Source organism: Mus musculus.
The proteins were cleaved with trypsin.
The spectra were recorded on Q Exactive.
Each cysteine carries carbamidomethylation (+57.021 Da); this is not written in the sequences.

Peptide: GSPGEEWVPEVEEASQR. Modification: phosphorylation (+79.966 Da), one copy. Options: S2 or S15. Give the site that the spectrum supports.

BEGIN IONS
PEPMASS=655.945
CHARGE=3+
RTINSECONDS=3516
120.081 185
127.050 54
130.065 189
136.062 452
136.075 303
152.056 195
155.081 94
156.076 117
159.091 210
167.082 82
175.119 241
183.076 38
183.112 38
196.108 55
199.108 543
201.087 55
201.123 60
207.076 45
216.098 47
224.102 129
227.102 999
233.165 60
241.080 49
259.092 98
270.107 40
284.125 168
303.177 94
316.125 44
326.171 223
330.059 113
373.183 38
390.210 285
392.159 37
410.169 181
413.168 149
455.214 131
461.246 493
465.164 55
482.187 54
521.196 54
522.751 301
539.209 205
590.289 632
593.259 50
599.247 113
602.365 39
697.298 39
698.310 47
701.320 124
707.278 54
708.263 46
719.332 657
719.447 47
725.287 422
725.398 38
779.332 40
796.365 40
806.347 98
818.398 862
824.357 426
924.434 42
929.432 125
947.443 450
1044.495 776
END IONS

The modification lies on S2, hence GS[Phospho]PGEEWVPEVEEASQR. Putting the modification on S2 matches y6 at 719.332, y7 at 818.398 and y9 at 1044.495; putting it on S15 does not.

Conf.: 0.99
Annotated peaks: b2-98 = 127.050, internal-PG = 155.081, Imm-W = 159.091, y1 = 175.119, internal-EA-18 = 183.076, internal-PE-28 = 199.108, internal-EA = 201.087, internal-SQ = 216.098, b3-98 = 224.102, internal-PE = 227.102, internal-EE-18 = 241.080, internal-EE = 259.092, internal-PGE = 284.125, y2 = 303.177, internal-VPE = 326.171, y3-17 = 373.183, y3 = 390.210, b5-98 = 410.169, internal-PGEE = 413.168, internal-PEVE = 455.214, y4 = 461.246, y9^2 = 522.751, b6-98 = 539.209, y5 = 590.289, internal-PGEEW = 599.247, internal-PGEEWV = 698.310, y6-18 = 701.320, y6 = 719.332, b7-98 = 725.287, y7 = 818.398, b8-98 = 824.357, y8-18 = 929.432, y8 = 947.443, y9 = 1044.495